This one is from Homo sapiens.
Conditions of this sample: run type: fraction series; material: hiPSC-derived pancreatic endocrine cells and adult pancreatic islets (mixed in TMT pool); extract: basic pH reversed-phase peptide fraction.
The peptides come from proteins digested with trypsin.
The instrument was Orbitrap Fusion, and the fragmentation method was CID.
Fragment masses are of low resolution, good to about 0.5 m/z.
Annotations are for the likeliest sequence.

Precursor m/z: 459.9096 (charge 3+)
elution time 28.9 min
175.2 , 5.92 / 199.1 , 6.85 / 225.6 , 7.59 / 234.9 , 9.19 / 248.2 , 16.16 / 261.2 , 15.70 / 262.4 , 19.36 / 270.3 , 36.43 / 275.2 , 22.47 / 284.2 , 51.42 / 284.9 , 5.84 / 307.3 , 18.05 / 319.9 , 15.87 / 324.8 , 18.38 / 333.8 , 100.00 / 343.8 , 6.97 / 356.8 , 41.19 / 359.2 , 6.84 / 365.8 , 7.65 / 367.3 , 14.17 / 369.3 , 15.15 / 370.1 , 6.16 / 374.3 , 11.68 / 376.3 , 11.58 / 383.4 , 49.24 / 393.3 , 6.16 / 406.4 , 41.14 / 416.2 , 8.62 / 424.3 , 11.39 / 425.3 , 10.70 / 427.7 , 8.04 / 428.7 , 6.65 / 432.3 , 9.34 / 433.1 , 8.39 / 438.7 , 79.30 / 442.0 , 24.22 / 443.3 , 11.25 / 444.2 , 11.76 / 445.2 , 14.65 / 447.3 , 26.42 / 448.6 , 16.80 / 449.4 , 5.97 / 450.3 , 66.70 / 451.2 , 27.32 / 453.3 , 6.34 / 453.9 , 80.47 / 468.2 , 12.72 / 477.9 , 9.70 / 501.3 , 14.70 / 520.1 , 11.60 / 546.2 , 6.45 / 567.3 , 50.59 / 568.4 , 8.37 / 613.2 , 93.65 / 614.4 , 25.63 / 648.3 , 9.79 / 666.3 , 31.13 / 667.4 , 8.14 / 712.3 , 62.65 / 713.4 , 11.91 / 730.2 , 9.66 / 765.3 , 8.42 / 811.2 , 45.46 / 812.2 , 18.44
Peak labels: 175.2: y1 | 613.2: y4 | 307.3: y4++ | 712.3: y5 | 356.8: y5++ | 811.2: y6 | 406.4: y6++ | 367.3: b1 | 468.2: b2 | 567.3: b3 | 284.2: b3++ | 666.3: b4 | 333.8: b4++ | 765.3: b5 | 383.4: b5++ | 324.8: b4-H2O++ | 453.9: p-H2O+++ | 568.4: b3 M+1 | 667.4: b4 M+1 | 713.4: y5 M+1 | 812.2: y6 M+1
Top hit: [TMT6plex]-HTVVVYC[Carbamidomethyl]DR
Confidence: 99%
Modified residues: a TMT 6/10/11-plex tag on the N-terminus and carbamidomethylation on C7; Molecular formula: C57[13C]4H97N16[15N]O17S; Calculated monoisotopic mass: 1376.7074 Da; Matched intensity: 54%; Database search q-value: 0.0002; Protein's organism: Homo sapiens; Measured neutral mass: 1376.707 Da; Order taken from the database: Y6-D8